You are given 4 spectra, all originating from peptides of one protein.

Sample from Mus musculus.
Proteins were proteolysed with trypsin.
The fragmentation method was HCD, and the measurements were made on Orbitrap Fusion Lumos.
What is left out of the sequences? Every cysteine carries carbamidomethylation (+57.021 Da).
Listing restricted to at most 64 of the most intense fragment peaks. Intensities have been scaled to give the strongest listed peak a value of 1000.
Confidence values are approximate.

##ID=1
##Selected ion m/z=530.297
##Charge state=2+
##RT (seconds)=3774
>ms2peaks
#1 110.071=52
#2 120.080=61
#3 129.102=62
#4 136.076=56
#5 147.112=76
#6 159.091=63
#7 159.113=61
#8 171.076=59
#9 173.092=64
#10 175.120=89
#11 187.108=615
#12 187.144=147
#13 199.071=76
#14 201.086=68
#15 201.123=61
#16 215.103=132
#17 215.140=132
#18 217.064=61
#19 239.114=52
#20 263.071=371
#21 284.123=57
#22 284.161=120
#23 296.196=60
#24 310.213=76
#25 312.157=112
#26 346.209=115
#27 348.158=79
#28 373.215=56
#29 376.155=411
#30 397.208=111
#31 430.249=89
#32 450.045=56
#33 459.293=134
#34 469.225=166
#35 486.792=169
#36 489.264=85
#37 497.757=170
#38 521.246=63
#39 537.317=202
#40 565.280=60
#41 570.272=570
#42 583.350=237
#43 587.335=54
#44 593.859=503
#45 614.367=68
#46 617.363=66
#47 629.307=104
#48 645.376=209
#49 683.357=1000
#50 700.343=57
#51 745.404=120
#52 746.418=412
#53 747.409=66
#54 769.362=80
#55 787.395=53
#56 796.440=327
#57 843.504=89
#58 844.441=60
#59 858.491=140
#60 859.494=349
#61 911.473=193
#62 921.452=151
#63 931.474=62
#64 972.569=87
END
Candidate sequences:
- EALTWLAQK (near certain, 99%)
Peak identities:
| m/z | ion |
|---|---|
| 746.42 | y6 |
| 859.49 | y7 |
| 645.38 | y5 |
| 459.29 | y4 |
| 346.21 | y3 |
| 397.21 | b4-H2O |
| 430.25 | y7++ |
| 147.11 | y1 |
| 201.09 | b2 |
| 173.09 | a2 |
| 159.09 | imm(W) |
| 129.10 | y1-H2O |

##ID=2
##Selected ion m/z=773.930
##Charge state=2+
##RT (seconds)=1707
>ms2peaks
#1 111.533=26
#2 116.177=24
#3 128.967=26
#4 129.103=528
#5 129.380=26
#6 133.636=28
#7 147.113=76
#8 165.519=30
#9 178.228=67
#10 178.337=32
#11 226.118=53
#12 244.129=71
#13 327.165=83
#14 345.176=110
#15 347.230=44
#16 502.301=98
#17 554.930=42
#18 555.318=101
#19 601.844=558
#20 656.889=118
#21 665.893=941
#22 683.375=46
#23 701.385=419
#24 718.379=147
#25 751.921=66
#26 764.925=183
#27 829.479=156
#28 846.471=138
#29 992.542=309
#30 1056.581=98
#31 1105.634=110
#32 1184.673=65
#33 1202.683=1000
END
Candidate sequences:
- TDKPIYKPEQTVK (near certain, 99%)
Peak identities:
| m/z | ion |
|---|---|
| 1202.68 | y10 |
| 665.89 | y11++ |
| 601.84 | y10++ |
| 129.10 | y1-H2O |
| 701.39 | y6 |
| 992.54 | y8 |
| 764.93 | precursor-H2O++ |
| 829.48 | y7 |
| 718.38 | b6 |
| 846.47 | b7 |
| 656.89 | y11-H2O++ |
| 1105.63 | y9 |
| 345.18 | b3 |
| 555.32 | b5 |
| 502.30 | int KPIY |
| 327.17 | b3-H2O |
| 147.11 | y1 |
| 244.13 | int DK |
| 1184.67 | y10-H2O |
| 683.38 | y6-H2O |
| 347.23 | y3 |

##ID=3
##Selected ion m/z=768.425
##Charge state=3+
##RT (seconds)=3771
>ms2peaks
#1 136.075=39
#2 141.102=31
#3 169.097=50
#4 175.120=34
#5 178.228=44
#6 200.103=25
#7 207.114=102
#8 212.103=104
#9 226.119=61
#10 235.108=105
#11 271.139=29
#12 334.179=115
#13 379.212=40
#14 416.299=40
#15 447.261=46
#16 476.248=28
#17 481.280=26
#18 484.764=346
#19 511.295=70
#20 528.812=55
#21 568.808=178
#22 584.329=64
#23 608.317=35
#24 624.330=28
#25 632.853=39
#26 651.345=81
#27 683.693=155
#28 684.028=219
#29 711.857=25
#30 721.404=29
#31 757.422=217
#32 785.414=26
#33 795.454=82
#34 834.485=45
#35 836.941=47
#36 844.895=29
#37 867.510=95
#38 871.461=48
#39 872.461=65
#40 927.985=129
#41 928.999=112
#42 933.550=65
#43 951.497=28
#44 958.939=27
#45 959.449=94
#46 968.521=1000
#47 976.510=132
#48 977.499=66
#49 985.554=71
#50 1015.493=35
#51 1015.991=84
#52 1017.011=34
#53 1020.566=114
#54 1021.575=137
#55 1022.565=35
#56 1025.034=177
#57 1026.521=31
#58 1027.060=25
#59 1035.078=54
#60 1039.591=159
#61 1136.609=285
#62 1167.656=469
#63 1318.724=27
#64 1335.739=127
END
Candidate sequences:
- AYVILAHVTAQPAPNPEDLKR (near certain, 99%)
Peak identities:
| m/z | ion |
|---|---|
| 968.52 | y8 |
| 1167.66 | b11 |
| 484.76 | y8++ |
| 1136.61 | y10 |
| 757.42 | y6 |
| 568.81 | y10++ |
| 1039.59 | b10 |
| 1021.58 | b10-H2O |
| 1335.74 | b13 |
| 334.18 | b3 |
| 929.00 | y17++ |
| 235.11 | b2 |
| 212.10 | int PN |
| 207.11 | a2 |
| 867.51 | b8 |
| 985.55 | y18++ |
| 511.30 | b10-H2O++ |
| 872.46 | y16++ |
| 584.33 | b11++ |
| 226.12 | int QP |
| 1035.08 | y19++ |
| 169.10 | int PA |
| 871.46 | y7 |
| 836.94 | y15++ |
| 447.26 | b4 |
| 416.30 | y3 |
| 379.21 | y6++ |
| 632.85 | b12++ |
| 136.08 | imm(Y) |
| 175.12 | y1 |
| 141.10 | int PA-CO |
| 476.25 | y8-NH3++ |
| 951.50 | y8-NH3 |
| 1318.72 | b13-NH3 |
| 200.10 | int AQ |

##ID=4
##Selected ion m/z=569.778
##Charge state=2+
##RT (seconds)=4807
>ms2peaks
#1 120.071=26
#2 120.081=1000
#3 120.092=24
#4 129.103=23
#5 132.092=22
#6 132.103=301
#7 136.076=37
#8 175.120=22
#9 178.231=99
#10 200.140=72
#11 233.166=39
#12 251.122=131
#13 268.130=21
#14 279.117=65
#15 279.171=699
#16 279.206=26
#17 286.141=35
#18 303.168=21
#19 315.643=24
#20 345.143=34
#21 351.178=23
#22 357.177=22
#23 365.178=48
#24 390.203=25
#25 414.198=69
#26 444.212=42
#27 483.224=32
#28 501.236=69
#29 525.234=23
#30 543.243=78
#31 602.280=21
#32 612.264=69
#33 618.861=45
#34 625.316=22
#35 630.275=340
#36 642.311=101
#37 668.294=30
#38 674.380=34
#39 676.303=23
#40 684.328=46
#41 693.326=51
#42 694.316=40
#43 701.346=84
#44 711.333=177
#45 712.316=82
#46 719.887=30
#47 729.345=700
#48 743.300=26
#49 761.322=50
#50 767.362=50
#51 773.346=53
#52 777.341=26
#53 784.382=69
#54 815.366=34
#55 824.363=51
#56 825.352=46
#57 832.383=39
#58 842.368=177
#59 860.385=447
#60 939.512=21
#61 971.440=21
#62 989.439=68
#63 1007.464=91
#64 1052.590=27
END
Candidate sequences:
- SPTSQEVMFL (near certain, 99%)
Peak identities:
| m/z | ion |
|---|---|
| 120.08 | imm(F) |
| 729.35 | b7 |
| 279.17 | y2 |
| 860.39 | b8 |
| 630.28 | b6 |
| 132.10 | y1 |
| 842.37 | b8-H2O |
| 711.33 | b7-H2O |
| 251.12 | int MF-CO |
| 642.31 | int PTSQEV |
| 1007.46 | b9 |
| 701.35 | a7 |
| 712.32 | b7-NH3 |
| 543.24 | int PTSQE |
| 612.26 | b6-H2O |
| 414.20 | int PTSQ |
| 501.24 | b5 |
| 989.44 | b9-H2O |
| 279.12 | int MF |
| 444.21 | int SQEV |
| 286.14 | b3 |
| 345.14 | int SQE |
| 483.22 | b5-H2O |
| 357.18 | int QEV |
| 268.13 | b3-H2O |
| 602.28 | a6 |

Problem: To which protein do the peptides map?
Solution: Alpha-2-macroglobulin (A2M, Q7SIH1, Bos taurus).